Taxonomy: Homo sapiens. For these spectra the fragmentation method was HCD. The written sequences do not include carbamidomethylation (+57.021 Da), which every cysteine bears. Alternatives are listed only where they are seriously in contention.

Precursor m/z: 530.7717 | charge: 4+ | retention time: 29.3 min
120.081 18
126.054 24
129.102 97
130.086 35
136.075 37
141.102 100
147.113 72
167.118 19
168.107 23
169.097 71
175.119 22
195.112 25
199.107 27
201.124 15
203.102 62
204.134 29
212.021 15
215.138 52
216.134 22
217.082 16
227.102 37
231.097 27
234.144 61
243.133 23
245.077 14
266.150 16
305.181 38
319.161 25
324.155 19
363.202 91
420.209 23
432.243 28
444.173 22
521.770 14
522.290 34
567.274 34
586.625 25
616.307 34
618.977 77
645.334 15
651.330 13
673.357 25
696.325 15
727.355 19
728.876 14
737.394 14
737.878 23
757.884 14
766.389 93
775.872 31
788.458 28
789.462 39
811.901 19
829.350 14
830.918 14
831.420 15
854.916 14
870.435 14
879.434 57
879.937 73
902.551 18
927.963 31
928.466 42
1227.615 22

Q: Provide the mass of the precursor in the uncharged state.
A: 2119.058 Da, where the mass equals 4 times (m/z − 1.00728).

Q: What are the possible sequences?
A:
1) PAPPPEPERPKEVEFDASK, 0.99

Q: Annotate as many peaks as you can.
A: 120.081 F immonium, 129.102 y1-H2O, 130.086 y1-NH3, 141.102 a2, 147.113 y1, 167.118 int PP-CO, 169.097 b2, 195.112 int PP, 199.107 int PE-CO, 216.134 y2-H2O, 227.102 int PE, 234.144 y2, 266.150 b3, 305.181 y3, 324.155 int PPE, 363.202 b4, 420.209 y4, 567.274 y5, 586.625 y15+++, 618.977 y16+++, 651.330 y17+++, 696.325 y6, 737.394 int PERPKE, 757.884 y13-NH3++, 766.389 y13++, 830.918 y14++, 831.420 y14++ iso1, 870.435 y15-H2O++, 879.434 y15++, 879.937 y15++ iso1, 927.963 y16++, 928.466 y16++ iso1

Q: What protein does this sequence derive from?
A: Myosin light chain 3 (MYL3, P08590), residues 23 to 41.

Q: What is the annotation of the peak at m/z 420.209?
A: The m/z 420.209 peak is y4, meaning the last 4 residues (DASK), charge 1+.

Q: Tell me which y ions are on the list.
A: y1, y2, y3, y4, y5, y6, y13, y14, y15, y16 and y17.

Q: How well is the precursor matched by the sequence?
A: By calculation the m/z is 530.7719, which means an error of -0.4 ppm.